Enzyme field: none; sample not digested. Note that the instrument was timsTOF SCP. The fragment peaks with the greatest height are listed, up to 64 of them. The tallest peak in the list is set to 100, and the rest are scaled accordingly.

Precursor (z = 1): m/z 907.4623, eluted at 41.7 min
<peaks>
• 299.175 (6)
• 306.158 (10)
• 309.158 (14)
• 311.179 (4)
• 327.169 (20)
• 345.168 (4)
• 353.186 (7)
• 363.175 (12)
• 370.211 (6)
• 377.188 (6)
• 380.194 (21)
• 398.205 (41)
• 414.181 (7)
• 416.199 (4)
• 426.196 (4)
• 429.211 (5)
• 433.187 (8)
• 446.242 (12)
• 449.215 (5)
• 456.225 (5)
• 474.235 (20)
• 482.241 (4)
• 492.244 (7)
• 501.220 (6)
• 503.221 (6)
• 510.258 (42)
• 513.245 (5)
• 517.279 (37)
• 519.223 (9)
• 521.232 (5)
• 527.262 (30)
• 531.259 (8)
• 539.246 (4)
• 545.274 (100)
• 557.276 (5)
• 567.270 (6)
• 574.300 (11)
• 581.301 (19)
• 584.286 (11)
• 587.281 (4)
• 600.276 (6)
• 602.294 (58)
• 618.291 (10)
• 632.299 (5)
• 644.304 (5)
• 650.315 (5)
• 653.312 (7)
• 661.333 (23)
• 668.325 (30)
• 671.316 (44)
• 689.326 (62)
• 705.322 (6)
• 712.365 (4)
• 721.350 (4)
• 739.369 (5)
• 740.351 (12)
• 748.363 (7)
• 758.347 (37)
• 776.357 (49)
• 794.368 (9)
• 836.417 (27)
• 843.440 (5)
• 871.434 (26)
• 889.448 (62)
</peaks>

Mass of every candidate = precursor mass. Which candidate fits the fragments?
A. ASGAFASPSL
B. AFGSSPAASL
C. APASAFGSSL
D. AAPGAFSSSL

Candidate C. Matched ions (b and y): 3 for A, 6 for B, 11 for C and 6 for D.

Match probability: 99%
Ion assignments: 299.175 (a4), 327.169 (b4), 370.211 (a5), 377.188 (internal ASAF), 380.194 (b5-18), 398.205 (b5), 474.235 (internal PASAF), 492.244 (y5-18), 510.258 (y5), 517.279 (a6), 527.262 (b6-18), 531.259 (internal PASAFG), 545.274 (b6), 574.300 (a7), 581.301 (y6), 584.286 (b7-18), 602.294 (b7), 650.315 (y7-18), 661.333 (a8), 668.325 (y7), 671.316 (b8-18), 689.326 (b8), 721.350 (y8-18), 739.369 (y8), 748.363 (a9), 758.347 (b9-18), 776.357 (b9), 836.417 (y9), 889.448 (precursor-18)